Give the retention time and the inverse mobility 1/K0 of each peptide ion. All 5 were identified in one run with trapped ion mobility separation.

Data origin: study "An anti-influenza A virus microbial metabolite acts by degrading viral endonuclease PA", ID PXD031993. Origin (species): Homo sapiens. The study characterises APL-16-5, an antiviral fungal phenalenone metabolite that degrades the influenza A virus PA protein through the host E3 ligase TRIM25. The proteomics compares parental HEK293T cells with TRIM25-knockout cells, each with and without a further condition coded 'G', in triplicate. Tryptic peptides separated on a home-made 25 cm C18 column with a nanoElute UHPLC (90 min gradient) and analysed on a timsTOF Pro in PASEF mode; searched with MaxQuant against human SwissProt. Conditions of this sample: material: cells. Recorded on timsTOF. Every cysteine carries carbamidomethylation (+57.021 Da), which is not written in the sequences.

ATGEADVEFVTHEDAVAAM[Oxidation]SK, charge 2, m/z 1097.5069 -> 1/K0 1.314, RT 37.5 min
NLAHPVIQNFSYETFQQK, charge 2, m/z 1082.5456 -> 1/K0 1.230, RT 50.2 min
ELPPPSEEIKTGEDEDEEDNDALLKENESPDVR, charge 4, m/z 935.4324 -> 1/K0 1.045, RT 42.2 min
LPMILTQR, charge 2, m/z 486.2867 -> 1/K0 0.850, RT 45.3 min
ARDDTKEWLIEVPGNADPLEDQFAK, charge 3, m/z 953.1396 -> 1/K0 1.012, RT 67.0 min